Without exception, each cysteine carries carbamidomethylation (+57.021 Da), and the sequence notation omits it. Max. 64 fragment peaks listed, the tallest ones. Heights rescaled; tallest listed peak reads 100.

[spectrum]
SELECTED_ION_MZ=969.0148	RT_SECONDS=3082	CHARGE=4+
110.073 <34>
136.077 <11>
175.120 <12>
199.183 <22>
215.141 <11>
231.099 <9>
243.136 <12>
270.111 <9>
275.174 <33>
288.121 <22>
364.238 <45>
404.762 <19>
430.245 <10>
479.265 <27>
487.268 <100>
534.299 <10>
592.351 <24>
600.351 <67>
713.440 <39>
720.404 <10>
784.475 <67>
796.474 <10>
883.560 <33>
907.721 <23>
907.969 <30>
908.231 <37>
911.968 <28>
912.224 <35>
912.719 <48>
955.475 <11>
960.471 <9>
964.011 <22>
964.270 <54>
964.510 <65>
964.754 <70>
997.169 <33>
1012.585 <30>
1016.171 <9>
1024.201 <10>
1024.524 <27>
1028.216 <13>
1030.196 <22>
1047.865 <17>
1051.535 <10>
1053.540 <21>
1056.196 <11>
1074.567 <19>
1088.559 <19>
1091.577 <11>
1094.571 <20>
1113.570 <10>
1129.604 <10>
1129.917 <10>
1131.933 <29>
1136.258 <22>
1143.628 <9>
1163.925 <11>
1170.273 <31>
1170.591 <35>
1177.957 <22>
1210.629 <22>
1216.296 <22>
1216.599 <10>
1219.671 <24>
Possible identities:
1. [Carbamyl]-VQAFSRSSRPAQPPRLLHTADTCQLEVALIGASPR (low)
Fragment assignments: y1 = 175.120, y4 = 430.245, y5 = 487.268, y6 = 600.351, y7 = 713.440, y8 = 784.475, y10 = 1012.585, y32(3+) = 1177.957, b30(3+) = 1129.604, y20-17(2+) = 1074.567, precursor-18(4+) = 964.510, precursor-17(4+) = 964.754, TAD-18 internal = 270.111, TAD internal = 288.121, LLH internal = 364.238, imm H = 110.073

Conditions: Organism(s): Homo sapiens. Proteolysis: trypsin. Fragment ions were generated by HCD.